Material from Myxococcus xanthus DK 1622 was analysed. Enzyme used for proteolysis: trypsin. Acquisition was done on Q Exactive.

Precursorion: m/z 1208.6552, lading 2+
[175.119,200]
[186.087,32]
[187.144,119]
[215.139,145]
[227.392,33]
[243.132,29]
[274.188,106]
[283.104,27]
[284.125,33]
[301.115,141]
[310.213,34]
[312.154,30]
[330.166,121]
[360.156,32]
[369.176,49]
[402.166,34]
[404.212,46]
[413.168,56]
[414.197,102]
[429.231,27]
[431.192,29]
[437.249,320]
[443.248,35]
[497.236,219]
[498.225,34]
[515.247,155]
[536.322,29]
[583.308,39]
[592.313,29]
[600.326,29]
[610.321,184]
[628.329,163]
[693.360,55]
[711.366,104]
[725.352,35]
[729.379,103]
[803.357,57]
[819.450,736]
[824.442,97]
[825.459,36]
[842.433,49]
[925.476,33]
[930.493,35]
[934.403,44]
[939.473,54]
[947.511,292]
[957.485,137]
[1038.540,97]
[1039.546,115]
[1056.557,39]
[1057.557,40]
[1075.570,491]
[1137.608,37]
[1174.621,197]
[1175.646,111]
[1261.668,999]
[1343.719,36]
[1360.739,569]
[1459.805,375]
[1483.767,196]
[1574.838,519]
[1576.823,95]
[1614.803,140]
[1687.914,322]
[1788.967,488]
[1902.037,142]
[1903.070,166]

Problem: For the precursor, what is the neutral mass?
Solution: First m/z − 1.00728, then × 2: 2415.296 Da.

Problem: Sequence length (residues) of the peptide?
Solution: 21 amino acid residues.

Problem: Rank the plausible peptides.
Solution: TLDGQLTLDVVSVQQPWVYVR (prob. 90%)

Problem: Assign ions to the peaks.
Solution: 175.119 y1, 186.087 GQ internal, 187.144 a2, 215.139 b2, 274.188 y2, 301.115 DGQ internal, 312.154 b3-18, 330.166 b3, 369.176 b4-18, 414.197 LDGQ internal, 429.231 TLDV internal, 437.249 y3, 443.248 LTLD internal, 497.236 b5-18, 498.225 b5-17, 515.247 b5, 536.322 y4, 610.321 b6-18, 628.329 b6, 711.366 b7-18, 729.379 b7, 819.450 y6, 930.493 y7-17, 939.473 b9-18, 947.511 y7, 957.485 b9, 1038.540 b10-18, 1039.546 b10-18 13C, 1056.557 b10, 1057.557 b10 13C, 1075.570 y8, 1137.608 b11-18, 1261.668 y10, 1343.719 y11-17, 1360.739 y11, 1459.805 y12, 1574.838 y13, 1687.914 y14, 1788.967 y15, 1902.037 y16

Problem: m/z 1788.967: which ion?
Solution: What appears at m/z 1788.967 is y15, namely the last 15 residues (TLDVVSVQQPWVYVR), charge 1+.

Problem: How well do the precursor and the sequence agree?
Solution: We calculate m/z 1208.6472, so the error is +6.6 ppm.